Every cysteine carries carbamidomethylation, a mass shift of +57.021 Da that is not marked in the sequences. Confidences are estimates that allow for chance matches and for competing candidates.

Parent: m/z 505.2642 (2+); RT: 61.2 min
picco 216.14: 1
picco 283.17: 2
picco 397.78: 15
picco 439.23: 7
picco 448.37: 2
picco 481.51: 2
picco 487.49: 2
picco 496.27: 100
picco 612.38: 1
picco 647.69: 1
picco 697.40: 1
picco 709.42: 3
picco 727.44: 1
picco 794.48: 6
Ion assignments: 283.17 [y2 +QK[Label:13C(6)15N(2)]], 794.48 [y6], 397.78 [y6^2+], 448.37 [y7^2+ +T], 216.14 [b3 +GGT], 612.38 [b6 +PWL], 727.44 [b7 +D], 439.23 [y7-H2O^2+], 709.42 [b7-H2O], 496.27 [precursor-H2O^2+]
Peptide call: GGTPWLDQK[Label:13C(6)15N(2)] 0.99
Modified residues: a heavy SILAC label on K9 | Precursor mass error: +1.8 ppm | Intensity explained: 96% | Backbone bonds with an ion: 4 of 8 | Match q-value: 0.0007 | Protein's organism: Staphylococcus aureus | Order taken from the database: P4-L6, Q8-K9

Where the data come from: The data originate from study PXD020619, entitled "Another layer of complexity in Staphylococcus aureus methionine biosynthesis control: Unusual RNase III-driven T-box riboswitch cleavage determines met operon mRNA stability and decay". Sampled organism(s): Staphylococcus aureus subsp. aureus str. Newman. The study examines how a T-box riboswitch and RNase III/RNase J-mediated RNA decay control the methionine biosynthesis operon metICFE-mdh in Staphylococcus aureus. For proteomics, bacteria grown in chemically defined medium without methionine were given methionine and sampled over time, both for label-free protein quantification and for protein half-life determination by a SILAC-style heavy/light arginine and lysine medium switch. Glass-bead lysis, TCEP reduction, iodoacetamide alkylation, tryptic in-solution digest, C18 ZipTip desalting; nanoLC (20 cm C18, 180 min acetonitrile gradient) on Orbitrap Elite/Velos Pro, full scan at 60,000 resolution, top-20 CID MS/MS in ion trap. Proteins were cut into peptides with trypsin. Ion dissociation was performed by CID. The fragment scans are low resolution (about ±0.5 m/z).